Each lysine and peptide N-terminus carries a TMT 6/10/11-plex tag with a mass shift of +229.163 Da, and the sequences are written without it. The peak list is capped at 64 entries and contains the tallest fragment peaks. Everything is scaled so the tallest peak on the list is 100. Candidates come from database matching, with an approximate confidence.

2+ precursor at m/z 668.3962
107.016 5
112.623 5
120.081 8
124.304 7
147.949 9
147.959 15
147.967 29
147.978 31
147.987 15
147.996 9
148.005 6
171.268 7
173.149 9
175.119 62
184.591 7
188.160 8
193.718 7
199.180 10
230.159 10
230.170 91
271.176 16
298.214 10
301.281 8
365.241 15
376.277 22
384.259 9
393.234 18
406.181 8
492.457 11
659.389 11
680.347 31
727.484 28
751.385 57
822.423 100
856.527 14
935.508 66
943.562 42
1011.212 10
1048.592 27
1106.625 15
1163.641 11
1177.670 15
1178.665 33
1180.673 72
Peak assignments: 175.119 is y1; 727.484 is y7; 856.527 is y8; 943.562 is y9; 393.234 is b1; 680.347 is b4; 751.385 is b5; 822.423 is b6; 935.508 is b7; 1048.592 is b8; 271.176 is y2-NH3; 384.259 is y3-NH3; 365.241 is a1; 659.389 is p-H2O++; 298.214 is internal ALL; 230.170 is cleaved tag
Call: YSEAAALLIR
Confidence: 0.99
Modifications: only the fixed ones | Precursor error: +1.3 ppm | Matched intensity: 60% | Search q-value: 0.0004 | Protein: Trafficking protein particle complex subunit 8 (TRAPPC8, A0A8C0SEB8) | Protein's organism: Canis lupus | Neutral mass: 1334.778 Da | Order taken from the database: none

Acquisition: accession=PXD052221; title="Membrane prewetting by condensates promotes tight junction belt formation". Source species: Canis lupus familiaris. Conditions of this sample: strain: MDCK-II. Digest: trypsin. Tandem mass spectra were obtained on Orbitrap Fusion Lumos.